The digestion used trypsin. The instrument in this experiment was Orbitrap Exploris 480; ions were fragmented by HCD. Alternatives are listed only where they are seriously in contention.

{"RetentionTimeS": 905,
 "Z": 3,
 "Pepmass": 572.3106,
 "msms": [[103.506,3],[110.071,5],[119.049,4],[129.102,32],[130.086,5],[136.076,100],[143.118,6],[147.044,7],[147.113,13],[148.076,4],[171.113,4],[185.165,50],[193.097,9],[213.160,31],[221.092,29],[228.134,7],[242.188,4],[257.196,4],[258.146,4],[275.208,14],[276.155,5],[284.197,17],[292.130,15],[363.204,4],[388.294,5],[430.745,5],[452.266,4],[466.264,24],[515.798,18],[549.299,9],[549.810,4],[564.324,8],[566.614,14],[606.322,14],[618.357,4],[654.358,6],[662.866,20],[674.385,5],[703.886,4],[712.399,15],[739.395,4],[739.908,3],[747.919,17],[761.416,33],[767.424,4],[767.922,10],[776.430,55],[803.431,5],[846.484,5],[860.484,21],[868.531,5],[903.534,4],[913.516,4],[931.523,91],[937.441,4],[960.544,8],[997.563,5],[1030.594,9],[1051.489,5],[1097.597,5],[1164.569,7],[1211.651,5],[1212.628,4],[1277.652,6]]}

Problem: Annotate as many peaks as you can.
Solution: y1 147.113, y2 275.208, y3 388.294, y8 960.544, y9 1097.597, y9(2+) 549.299, y10(2+) 606.322, y11(2+) 662.866, y12(2+) 712.399, y13(2+) 747.919, y14(2+) 776.430, b2 221.092, b3 292.130, y1-18 129.102, y1-17 130.086, y2-18 257.196, y11-17(2+) 654.358, y12-17(2+) 703.886, y14-18(2+) 767.424, y14-17(2+) 767.922, a2 193.097, internal AV-28 143.118, internal AV 171.113, internal LN 228.134, internal IK 242.188, H immonium 110.071, Y immonium 136.076

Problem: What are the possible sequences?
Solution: YGAVLNHNSEEIIKK (99%)
Likely also present: IVAVSLREEK [z=2] - b2 213.160, y2 276.155, b3 284.197, y5 674.385, y6 761.416, y7 860.484, b8 868.531, y8 931.523, b9 997.563, y9 1030.594